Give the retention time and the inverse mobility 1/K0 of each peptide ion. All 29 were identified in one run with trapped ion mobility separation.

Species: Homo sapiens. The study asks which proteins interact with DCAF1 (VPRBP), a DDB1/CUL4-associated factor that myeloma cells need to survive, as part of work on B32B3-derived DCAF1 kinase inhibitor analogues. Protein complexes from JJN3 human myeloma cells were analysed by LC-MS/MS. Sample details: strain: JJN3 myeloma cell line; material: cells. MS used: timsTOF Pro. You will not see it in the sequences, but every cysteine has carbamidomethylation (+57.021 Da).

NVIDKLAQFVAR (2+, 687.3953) RT 93.1 min; 1/K0 = 1.000
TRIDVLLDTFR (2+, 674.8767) RT 89.4 min; 1/K0 = 0.960
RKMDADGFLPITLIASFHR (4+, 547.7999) RT 98.1 min; 1/K0 = 0.861
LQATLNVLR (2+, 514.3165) RT 65.6 min; 1/K0 = 0.832
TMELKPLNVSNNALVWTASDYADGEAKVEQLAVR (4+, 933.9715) RT 102.6 min; 1/K0 = 1.065
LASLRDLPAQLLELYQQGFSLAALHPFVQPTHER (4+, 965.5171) RT 115.8 min; 1/K0 = 1.110
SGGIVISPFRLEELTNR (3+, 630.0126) RT 93.4 min; 1/K0 = 0.833
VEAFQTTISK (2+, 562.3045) RT 50.4 min; 1/K0 = 0.847
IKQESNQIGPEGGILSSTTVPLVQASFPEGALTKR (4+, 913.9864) RT 96.6 min; 1/K0 = 1.077
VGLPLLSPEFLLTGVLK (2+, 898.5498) RT 118.0 min; 1/K0 = 1.134
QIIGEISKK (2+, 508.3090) RT 35.4 min; 1/K0 = 0.825
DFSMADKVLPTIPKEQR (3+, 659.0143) RT 79.1 min; 1/K0 = 0.925
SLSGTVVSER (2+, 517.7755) RT 32.8 min; 1/K0 = 0.814
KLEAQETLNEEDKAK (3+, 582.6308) RT 36.4 min; 1/K0 = 0.854
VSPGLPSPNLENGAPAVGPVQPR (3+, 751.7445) RT 84.7 min; 1/K0 = 0.887
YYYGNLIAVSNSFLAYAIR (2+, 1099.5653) RT 113.8 min; 1/K0 = 1.244
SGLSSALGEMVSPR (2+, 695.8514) RT 82.7 min; 1/K0 = 0.999
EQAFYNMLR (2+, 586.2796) RT 74.7 min; 1/K0 = 0.887
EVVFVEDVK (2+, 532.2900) RT 64.2 min; 1/K0 = 0.854
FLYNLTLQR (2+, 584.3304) RT 83.1 min; 1/K0 = 0.895
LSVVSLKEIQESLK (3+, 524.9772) RT 88.7 min; 1/K0 = 0.829
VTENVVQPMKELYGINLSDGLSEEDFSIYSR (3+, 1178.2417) RT 106.5 min; 1/K0 = 1.131
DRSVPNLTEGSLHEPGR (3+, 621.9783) RT 53.9 min; 1/K0 = 0.870
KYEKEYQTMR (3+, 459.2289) RT 13.3 min; 1/K0 = 0.757
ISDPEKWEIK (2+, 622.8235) RT 54.7 min; 1/K0 = 0.889
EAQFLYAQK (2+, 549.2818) RT 50.3 min; 1/K0 = 0.839
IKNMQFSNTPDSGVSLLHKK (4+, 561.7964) RT 56.4 min; 1/K0 = 0.877
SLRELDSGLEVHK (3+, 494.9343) RT 48.7 min; 1/K0 = 0.764
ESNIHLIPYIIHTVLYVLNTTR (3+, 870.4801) RT 118.8 min; 1/K0 = 1.006